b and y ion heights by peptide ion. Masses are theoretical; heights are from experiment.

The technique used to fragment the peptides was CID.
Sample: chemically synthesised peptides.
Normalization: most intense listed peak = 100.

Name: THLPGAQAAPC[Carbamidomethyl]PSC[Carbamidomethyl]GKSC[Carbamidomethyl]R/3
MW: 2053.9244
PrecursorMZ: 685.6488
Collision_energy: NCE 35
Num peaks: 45
239.114 8 b2
335.150 1 y2
352.198 17 b3
353.188 2 b7++
384.168 1 y6++
388.706 2 b8++
422.182 1 y3
424.225 1 b9++
449.251 1 b4
472.751 1 b10++
506.272 1 b5
550.277 1 y4
552.766 1 b11++
556.226 1 y9++
577.309 1 b6
601.293 1 b12++
604.752 5 y10++
607.298 2 y5
640.271 4 y11++
644.809 3 b13++
675.789 1 y12++
705.368 1 b7
724.824 1 b14++
739.818 1 y13++
753.335 1 b15++
767.329 1 y6
775.337 1 y14++
776.405 1 b8
803.848 2 y15++
817.382 1 b16++
847.442 4 b9
852.374 100 y16++
854.361 1 y7
860.898 1 b17++
908.916 33 y17++
940.914 1 b18++
944.495 1 b10
951.414 3 y8
977.446 1 y18++
1104.526 1 b11
1111.444 1 y9
1208.497 3 y10
1279.534 1 y11
1350.571 1 y12
1606.688 1 y15

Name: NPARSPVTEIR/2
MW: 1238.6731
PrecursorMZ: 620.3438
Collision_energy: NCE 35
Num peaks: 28
175.119 2 y1
212.103 2 b2
283.140 2 b3
288.203 69 y2
309.184 1 y5++
312.167 1 b6++
361.701 1 b7++
401.227 1 y7++
412.225 1 b8++
417.246 1 y3
439.241 8 b4
476.746 4 b9++
479.277 4 y8++
514.796 6 y9++
518.293 3 y4
526.273 4 b5
533.288 1 b10++
563.322 7 y10++
623.326 1 b6
714.414 17 y6
722.394 7 b7
801.446 25 y7
823.442 5 b8
952.485 100 b9
957.548 1 y8
1028.585 1 y9
1065.569 14 b10
1125.637 1 y10

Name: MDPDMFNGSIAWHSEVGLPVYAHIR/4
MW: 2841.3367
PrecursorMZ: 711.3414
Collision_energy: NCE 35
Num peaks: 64
213.135 1 y3++
247.075 3 b2
285.833 1 y7+++
288.203 1 y2
330.185 2 y5++
344.127 1 b3
375.557 1 y10+++
379.719 1 y6++
418.572 1 y11+++
425.262 2 y3
428.245 6 y7++
447.582 1 y12+++
459.154 1 b4
493.269 1 y13+++
496.299 2 y4
513.298 1 y9++
555.295 2 y14+++
578.974 3 y15+++
590.195 4 b5
616.669 2 y16+++
627.354 1 y11++
645.679 15 y17+++
659.362 4 y5
664.687 5 y18+++
670.870 2 y12++
702.701 14 y19+++
737.263 3 b6
739.399 2 y13++
751.724 15 y20+++
751.813 15 b13++
758.431 4 y6
795.329 7 b14++
795.404 7 y21+++
832.439 5 y14++
833.746 3 y22+++
851.306 2 b7
852.388 2 b23+++
855.484 7 y7
859.851 3 b15++
866.097 100 y23+++
867.957 3 y15++
890.082 2 b24+++
904.439 15 y24+++
908.328 1 b8
909.385 1 b16++
937.895 3 b17++
968.568 1 y8
994.438 2 b18++
995.360 2 b9
996.526 1 y18++
1025.589 1 y9
1053.548 1 y19++
1092.498 1 b20++
1108.444 1 b10
1124.657 1 y10
1127.082 1 y20++
1179.481 1 b11
1192.602 1 y21++
1209.548 1 b22++
1250.115 1 y22++
1253.700 1 y11
1334.620 1 b24++
1365.560 1 b12
1477.791 1 y13

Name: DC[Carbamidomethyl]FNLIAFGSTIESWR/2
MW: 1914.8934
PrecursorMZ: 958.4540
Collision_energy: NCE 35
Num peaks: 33
276.065 1 b2
361.198 3 y2
423.133 2 b3
448.230 15 y3
468.233 1 y8++
537.176 3 b4
577.273 22 y4
577.285 22 y10++
650.260 24 b5
690.357 10 y5
690.370 10 y12++
747.391 3 y13++
763.344 29 b6
791.405 14 y6
820.925 2 y14++
834.381 18 b7
878.437 20 y7
900.941 2 y15++
935.458 83 y8
981.450 20 b8
1038.471 14 b9
1082.526 60 y9
1125.503 9 b10
1153.564 100 y10
1226.551 3 b11
1266.648 33 y11
1339.635 5 b12
1379.732 8 y12
1468.678 11 b13
1493.775 5 y13
1555.710 4 b14
1640.843 2 y14
1741.789 4 b15

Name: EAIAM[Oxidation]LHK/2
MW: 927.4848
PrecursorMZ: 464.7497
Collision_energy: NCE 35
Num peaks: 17
147.113 21 y1
201.087 31 b2
272.649 1 y4++
284.172 19 y2
308.168 15 y5++
314.171 13 b3
364.710 75 y6++
385.208 3 b4
397.256 22 y3
400.228 32 y7++
532.244 4 b5
544.291 28 y4
615.328 100 y5
645.328 6 b6
728.412 47 y6
782.387 37 b7
799.449 1 y7

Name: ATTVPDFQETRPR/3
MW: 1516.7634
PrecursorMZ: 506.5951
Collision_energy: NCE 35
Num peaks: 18
173.092 5 b2
272.172 1 y2
274.140 1 b3
329.685 1 y5++
373.208 11 b4
393.714 1 y6++
428.273 1 y3
467.249 5 y7++
470.261 2 b5
524.762 1 y8++
573.289 100 y9++
585.288 1 b6
622.823 13 y10++
623.807 1 b11++
673.347 84 y11++
723.870 2 y12++
732.356 1 b7
786.422 1 y6